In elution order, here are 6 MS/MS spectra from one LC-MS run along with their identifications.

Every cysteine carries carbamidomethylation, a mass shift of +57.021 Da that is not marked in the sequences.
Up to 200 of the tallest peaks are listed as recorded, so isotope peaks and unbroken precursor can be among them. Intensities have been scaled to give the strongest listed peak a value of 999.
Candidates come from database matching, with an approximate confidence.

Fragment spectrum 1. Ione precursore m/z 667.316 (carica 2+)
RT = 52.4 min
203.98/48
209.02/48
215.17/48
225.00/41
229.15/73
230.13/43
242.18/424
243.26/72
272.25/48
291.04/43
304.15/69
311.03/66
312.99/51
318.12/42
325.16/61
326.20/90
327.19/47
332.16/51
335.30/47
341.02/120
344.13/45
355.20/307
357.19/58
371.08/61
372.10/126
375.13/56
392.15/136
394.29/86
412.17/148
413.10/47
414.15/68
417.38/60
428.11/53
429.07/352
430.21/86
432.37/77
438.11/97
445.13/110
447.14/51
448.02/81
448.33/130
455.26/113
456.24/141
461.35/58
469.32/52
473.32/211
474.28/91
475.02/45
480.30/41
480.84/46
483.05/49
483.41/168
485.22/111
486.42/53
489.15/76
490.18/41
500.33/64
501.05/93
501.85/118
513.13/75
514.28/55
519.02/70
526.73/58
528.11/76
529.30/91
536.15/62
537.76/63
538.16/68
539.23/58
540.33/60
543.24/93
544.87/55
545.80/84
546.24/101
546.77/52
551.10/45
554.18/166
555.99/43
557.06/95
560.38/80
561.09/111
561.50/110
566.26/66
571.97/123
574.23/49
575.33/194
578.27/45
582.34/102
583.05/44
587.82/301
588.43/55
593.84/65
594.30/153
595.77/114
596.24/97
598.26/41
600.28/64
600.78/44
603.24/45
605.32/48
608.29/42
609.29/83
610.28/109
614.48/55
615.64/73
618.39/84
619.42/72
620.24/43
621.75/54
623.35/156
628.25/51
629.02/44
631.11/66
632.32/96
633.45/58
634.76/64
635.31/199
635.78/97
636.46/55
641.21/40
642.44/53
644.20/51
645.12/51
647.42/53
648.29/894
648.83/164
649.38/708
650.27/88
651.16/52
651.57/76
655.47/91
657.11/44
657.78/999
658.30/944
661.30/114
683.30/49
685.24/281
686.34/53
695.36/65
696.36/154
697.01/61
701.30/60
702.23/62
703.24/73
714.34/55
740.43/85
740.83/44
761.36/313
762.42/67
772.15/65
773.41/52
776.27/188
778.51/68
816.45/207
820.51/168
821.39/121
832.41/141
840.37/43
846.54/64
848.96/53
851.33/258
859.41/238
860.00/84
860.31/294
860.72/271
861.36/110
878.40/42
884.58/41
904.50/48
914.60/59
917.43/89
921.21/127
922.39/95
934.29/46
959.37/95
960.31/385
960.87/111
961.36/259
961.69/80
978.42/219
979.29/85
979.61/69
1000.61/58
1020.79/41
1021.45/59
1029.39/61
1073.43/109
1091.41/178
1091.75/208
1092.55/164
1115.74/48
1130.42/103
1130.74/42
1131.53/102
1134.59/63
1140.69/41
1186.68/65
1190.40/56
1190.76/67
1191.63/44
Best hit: AAGGDEAISLDDAK with an M+1 precursor
Confidence in the match: confident
Peaks accounted for: 657.78 [prec-H2O++]; 648.29 [y6+]; 761.36 [y7+]; 685.24 [b8+]; 554.18 [b7-H2O+]; 832.41 [y8+]; 448.33 [y4+]; 372.10 [b5+]; 595.77 [y12++]; 561.09 [y5+]; 543.24 [y5-H2O+]; 501.05 [b6+]; 762.42 [y7+ isotope]; 686.34 [b8+ isotope]; 344.13 [a5+]

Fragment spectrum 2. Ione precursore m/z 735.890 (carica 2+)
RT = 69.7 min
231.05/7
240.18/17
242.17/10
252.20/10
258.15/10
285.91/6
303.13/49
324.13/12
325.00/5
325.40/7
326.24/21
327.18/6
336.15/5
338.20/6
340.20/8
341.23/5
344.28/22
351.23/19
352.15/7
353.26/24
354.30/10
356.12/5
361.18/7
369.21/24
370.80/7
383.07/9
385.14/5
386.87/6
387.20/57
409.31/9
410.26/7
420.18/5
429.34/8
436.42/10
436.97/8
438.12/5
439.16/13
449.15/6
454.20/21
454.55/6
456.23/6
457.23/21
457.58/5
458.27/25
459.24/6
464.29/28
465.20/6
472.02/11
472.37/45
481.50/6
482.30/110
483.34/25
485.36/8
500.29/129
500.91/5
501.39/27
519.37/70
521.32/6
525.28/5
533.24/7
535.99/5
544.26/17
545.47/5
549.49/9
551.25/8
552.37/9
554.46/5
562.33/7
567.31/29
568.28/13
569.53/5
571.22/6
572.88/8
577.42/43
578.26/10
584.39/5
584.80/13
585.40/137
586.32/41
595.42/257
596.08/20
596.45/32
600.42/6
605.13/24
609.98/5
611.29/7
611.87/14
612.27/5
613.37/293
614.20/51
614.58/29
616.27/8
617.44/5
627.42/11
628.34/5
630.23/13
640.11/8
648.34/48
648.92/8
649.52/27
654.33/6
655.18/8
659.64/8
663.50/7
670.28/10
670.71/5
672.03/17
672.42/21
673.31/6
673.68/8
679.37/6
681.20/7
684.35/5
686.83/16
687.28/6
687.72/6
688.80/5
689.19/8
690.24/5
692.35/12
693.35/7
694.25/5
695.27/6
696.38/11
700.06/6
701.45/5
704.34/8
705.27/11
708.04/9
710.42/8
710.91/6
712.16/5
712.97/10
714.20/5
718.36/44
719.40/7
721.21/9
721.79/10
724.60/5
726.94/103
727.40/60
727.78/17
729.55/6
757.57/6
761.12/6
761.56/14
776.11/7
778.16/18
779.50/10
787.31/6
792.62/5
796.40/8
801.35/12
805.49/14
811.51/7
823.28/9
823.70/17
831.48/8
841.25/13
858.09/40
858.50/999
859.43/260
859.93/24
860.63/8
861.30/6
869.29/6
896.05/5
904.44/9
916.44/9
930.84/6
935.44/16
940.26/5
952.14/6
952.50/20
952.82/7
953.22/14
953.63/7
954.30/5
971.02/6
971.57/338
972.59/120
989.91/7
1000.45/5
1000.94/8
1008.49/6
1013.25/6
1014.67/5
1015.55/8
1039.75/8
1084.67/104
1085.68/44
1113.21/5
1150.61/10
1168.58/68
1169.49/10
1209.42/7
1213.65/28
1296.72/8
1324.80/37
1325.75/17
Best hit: (+27.99)-KTEILPIESEQR
Confidence in the match: fairly confident
Peaks accounted for: 858.50 [y7+]; 971.57 [y8+]; 613.37 [b5+]; 859.43 [y7+ isotope]; 595.42 [b5-H2O+]; 585.40 [a5+]; 500.29 [b4+]; 972.59 [y8+ isotope]; 482.30 [b4-H2O+]; 1084.67 [y9+]; 726.94 [prec-H2O++]; 519.37 [y4+]; 1168.58 [b10+]; 387.20 [b3+]; 614.20 [b5+ isotope]; 303.13 [y2+]; 648.34 [y5+]; 472.37 [a4+]; 1085.68 [y9+ isotope]; 1213.65 [y10+]; 369.21 [b3-H2O+]; 1169.49 [b10+ isotope]

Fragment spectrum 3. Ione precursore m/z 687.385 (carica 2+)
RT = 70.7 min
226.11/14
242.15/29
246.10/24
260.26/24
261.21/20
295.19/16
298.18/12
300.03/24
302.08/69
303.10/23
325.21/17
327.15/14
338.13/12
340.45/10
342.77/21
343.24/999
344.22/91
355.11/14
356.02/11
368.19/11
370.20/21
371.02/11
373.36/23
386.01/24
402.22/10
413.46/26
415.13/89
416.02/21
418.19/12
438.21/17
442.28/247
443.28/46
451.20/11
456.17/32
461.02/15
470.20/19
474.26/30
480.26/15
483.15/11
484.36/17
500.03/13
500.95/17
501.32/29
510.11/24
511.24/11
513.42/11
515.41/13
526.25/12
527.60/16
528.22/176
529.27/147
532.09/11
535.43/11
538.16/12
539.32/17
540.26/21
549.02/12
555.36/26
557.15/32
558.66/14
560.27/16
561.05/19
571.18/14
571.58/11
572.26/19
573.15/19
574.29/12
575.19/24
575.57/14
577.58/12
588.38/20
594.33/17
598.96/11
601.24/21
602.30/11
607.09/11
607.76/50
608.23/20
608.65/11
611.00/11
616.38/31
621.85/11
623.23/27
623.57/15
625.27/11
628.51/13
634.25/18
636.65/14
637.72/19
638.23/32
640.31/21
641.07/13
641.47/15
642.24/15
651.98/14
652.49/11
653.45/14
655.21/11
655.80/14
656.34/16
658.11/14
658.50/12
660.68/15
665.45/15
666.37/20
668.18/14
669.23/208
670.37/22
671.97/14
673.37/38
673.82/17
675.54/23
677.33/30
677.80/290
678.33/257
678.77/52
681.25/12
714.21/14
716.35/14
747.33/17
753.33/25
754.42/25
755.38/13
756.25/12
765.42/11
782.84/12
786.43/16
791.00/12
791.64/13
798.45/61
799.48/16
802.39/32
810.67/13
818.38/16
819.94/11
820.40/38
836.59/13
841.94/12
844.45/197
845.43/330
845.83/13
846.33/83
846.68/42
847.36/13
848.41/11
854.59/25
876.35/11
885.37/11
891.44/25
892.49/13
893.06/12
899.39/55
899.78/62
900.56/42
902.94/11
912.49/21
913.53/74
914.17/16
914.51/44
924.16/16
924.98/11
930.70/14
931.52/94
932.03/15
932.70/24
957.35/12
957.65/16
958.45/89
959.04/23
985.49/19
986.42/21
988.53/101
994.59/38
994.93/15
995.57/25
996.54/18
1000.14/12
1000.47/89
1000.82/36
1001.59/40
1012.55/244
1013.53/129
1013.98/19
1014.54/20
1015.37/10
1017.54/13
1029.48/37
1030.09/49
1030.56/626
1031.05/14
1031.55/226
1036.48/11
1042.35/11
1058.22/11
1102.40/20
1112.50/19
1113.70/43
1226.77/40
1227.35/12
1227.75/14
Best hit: TGTLTTDQLVPVK with an M+1 precursor
Confidence in the match: confident
Peaks accounted for: 343.24 [y3+]; 1030.56 [b10+]; 677.80 [prec-H2O++]; 442.28 [y4+]; 1012.55 [b10-H2O+]; 931.52 [b9+]; 1000.47 [y9+]; 913.53 [b9-H2O+]; 798.45 [y7+]; 443.28 [y4+ isotope]; 1113.70 [y10+]; 1226.77 [b12+]; 456.17 [b5-H2O+]; 474.26 [b5+]; 242.15 [b3-H2O+]; 555.36 [y5+]; 260.26 [b3+]; 246.10 [y2+]; 666.37 [y6-NH3+]; 799.48 [y7+ isotope]

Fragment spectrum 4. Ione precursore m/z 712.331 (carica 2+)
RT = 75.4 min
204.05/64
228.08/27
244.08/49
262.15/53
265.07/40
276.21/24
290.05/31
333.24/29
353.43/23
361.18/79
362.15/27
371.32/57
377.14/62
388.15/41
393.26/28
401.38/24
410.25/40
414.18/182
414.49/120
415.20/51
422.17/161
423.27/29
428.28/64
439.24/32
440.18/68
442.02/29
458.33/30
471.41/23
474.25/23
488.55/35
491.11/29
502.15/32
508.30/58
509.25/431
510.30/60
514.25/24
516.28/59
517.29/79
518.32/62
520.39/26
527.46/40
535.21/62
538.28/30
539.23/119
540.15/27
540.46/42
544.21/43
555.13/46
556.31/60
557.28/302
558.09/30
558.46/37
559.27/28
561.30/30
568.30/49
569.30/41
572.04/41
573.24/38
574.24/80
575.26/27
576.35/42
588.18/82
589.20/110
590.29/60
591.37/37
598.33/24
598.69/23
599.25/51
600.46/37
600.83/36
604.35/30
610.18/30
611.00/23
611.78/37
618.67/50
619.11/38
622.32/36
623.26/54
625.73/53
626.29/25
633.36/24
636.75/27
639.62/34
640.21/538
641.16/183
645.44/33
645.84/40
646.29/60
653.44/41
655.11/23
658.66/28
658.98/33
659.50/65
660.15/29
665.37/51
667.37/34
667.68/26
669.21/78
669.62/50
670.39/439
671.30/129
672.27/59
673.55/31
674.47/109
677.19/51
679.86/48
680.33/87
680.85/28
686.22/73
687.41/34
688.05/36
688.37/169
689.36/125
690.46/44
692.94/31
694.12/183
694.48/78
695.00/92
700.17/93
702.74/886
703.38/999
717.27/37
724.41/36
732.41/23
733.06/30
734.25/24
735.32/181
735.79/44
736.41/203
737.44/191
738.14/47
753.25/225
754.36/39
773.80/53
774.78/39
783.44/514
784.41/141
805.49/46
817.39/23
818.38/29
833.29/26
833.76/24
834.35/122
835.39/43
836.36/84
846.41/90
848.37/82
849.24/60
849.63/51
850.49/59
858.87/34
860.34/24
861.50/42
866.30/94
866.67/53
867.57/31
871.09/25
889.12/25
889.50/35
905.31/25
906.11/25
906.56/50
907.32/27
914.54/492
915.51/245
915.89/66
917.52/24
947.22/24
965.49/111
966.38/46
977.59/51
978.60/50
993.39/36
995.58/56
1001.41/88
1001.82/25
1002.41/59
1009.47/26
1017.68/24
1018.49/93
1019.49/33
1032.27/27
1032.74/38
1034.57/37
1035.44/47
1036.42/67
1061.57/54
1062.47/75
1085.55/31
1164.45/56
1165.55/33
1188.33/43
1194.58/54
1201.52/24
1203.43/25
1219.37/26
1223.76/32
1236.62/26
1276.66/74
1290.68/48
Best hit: AKVEELLMSCEN with an M+1 precursor
Confidence in the match: confident
Peaks accounted for: 702.74 [prec-H2O++]; 640.21 [y5+]; 783.44 [b7+]; 914.54 [b8+]; 670.39 [b6+]; 509.25 [y4+]; 557.28 [b5+]; 915.51 [b8+ isotope]; 753.25 [y6+]; 641.16 [y5+ isotope]; 735.32 [y6-H2O+]; 422.17 [y3+]; 784.41 [b7+ isotope]; 671.30 [b6+ isotope]; 539.23 [b5-H2O+]; 866.30 [y7+]; 1001.41 [b9+]; 848.37 [y7-H2O+]; 428.28 [b4+]; 510.30 [y4+ isotope]; 262.15 [y2+]; 1290.68 [b11+]; 410.25 [b4-H2O+]; 754.36 [y6+ isotope]; 558.09 [b5+ isotope]; 423.27 [y3+ isotope]; 540.15 [b5-H2O+ isotope]

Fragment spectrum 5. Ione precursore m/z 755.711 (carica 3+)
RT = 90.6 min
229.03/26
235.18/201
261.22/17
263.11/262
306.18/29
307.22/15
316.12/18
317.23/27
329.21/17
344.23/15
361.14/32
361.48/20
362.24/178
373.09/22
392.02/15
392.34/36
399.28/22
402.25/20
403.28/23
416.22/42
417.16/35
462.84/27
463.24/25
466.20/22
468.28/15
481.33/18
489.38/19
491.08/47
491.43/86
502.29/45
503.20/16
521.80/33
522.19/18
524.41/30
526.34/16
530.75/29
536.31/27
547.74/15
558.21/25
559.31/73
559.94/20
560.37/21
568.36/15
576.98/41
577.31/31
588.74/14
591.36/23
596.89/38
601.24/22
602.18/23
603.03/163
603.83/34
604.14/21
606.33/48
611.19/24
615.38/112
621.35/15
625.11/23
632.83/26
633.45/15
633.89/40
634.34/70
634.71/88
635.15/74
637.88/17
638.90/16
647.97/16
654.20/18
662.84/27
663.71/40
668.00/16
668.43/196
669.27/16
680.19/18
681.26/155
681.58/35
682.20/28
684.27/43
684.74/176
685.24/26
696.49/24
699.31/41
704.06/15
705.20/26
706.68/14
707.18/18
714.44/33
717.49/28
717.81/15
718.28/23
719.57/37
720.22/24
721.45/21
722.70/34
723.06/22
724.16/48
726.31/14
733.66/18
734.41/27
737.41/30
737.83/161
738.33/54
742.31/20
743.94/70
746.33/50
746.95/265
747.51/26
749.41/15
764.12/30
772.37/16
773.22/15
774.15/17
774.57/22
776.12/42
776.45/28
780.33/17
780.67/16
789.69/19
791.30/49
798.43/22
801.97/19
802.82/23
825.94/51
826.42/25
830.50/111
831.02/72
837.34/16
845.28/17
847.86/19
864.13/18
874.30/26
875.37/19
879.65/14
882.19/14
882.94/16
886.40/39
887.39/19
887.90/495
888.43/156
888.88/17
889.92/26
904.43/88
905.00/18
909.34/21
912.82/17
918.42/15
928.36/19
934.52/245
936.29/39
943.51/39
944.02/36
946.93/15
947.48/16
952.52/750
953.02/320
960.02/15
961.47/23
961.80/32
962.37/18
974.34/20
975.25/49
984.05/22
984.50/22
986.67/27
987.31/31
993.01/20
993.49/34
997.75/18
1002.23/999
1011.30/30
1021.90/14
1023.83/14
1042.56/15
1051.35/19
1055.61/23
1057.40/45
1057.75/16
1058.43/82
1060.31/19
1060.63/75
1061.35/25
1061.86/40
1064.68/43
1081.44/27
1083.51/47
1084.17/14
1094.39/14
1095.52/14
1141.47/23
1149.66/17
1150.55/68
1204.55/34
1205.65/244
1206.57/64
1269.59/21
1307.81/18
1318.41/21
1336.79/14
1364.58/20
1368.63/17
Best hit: VYVEN(+0.98)GQLRPFSCVIETPR
Confidence in the match: fairly confident
Peaks accounted for: 1002.23 [y17++]; 952.52 [y16++]; 887.90 [y15++]; 263.11 [b2+]; 1205.65 [y10+]; 235.18 [a2+]; 668.43 [y17+++]; 362.24 [b3+]; 737.83 [y12++]; 681.26 [y11++]; 615.38 [y5+]; 830.50 [y14++]; 904.43 [b8+]; 491.43 [b4+]; 1060.63 [b9+]; 1206.57 [y10+ isotope]; 791.30 [b7+]; 606.33 [b5+]; 502.29 [y4+]; 714.44 [y6+]; 961.47 [y8+]; 503.20 [y4+ isotope]

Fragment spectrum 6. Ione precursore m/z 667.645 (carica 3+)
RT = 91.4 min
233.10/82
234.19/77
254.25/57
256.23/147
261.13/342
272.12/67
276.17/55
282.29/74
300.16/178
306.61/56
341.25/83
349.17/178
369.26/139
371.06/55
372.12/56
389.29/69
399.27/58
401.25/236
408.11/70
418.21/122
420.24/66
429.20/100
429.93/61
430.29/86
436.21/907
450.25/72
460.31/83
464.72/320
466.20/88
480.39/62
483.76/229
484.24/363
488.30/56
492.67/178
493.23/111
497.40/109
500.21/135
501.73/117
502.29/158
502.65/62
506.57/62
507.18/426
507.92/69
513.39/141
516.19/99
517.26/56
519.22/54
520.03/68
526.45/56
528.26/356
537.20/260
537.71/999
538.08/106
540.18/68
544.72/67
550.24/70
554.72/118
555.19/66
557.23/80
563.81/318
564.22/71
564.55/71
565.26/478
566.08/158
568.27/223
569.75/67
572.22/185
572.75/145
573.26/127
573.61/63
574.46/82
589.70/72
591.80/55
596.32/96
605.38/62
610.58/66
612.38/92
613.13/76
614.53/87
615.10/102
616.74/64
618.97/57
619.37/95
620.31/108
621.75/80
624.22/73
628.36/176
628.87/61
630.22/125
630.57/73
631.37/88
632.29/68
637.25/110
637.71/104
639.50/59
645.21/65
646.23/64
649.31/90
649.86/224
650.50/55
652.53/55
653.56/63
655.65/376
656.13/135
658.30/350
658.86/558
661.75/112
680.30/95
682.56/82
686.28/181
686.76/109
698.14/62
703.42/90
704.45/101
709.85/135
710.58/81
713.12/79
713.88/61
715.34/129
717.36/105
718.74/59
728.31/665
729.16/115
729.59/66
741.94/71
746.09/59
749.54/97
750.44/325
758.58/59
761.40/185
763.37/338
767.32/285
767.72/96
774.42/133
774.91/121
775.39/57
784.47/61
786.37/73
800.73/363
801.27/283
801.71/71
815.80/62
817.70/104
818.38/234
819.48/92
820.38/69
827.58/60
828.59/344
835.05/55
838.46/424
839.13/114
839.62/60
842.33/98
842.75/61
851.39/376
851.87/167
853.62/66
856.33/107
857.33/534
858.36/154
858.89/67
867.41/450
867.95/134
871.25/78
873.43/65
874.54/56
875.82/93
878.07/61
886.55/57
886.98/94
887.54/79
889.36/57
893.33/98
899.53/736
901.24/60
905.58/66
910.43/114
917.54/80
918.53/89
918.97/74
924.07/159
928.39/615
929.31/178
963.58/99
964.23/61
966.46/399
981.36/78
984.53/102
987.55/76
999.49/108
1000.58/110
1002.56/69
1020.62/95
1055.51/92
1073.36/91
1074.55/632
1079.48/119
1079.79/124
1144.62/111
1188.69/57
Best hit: (+27.99)-LSATTQGTTLAAEYDTDSK
Confidence in the match: fairly confident
Peaks accounted for: 537.71 [b11++]; 436.21 [b9-H2O++]; 728.31 [y6+]; 928.39 [y8+]; 857.33 [y7+]; 565.26 [y5+]; 851.39 [y16++]; 800.73 [y15++]; 484.24 [b5-H2O+]; 528.26 [b11-H2O++]; 658.30 [y12++]; 750.44 [y14++]; 464.72 [y8++]; 563.81 [b12-H2O++]; 401.25 [b4+]; 686.28 [y13++]; 349.17 [y3+]; 300.16 [b3+]; 929.31 [y8+ isotope]; 502.29 [b5+]; 566.08 [y5+ isotope]; 858.36 [y7+ isotope]; 572.75 [b12++]; 500.21 [y9++]; 630.22 [b6+]; 501.73 [b10++]; 729.16 [y6+ isotope]; 1144.62 [b12+]; 999.49 [y9+]; 886.98 [y17++]; 450.25 [y4+]; 1002.56 [b10+]; 889.36 [b9+]

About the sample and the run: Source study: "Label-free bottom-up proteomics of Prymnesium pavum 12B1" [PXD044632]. The sample comes from Prymnesium parvum. Conditions of this sample: strain: 12B1; material: lyophilized cell pellet; extract: tryptic peptides (urea/SDS lysate). Digestion: trypsin. Mass spectrometer: Orbitrap Fusion. Fragmentation method: CID. Fragments were measured at unit resolution, so match them within 0.5 m/z.